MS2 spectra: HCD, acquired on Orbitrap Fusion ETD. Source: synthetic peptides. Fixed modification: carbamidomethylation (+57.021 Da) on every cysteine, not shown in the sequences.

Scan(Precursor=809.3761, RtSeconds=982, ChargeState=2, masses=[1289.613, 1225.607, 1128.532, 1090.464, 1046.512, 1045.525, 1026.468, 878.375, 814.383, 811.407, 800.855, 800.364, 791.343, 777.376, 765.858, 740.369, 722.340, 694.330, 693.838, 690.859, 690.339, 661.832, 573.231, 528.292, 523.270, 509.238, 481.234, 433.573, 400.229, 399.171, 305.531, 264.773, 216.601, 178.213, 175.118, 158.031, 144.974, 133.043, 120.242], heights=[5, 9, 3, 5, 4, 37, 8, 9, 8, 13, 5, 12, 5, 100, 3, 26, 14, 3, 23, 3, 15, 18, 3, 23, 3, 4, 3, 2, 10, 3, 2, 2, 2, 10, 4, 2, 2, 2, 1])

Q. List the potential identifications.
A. SSGPPM[+15.9949]PHAPDQPGAR
Estimated confidence: 99%
Runners-up: none

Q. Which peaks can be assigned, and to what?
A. 175.118 y1, 399.171 internal GPPM[+15.9949], 400.229 y4, 509.238 b6-CH4SO, 523.270 y10^2, 528.292 y5, 573.231 b6, 661.832 y13-CH4SO^2, 693.838 y13^2, 694.330 y13^2+i, 722.340 b15^2, 740.369 y7, 765.858 y15^2, 777.376 parent-CH4SO^2, 800.364 parent-H2O^2, 800.855 parent-NH3^2, 811.407 y8, 814.383 b9-CH4SO, 878.375 b9, 1026.468 b11-CH4SO, 1045.525 y10, 1046.512 y10+i, 1090.464 b11, 1225.607 y12-CH4SO, 1289.613 y12

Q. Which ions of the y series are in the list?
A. y1, y4, y5, y7, y8, y10, y12, y13 and y15.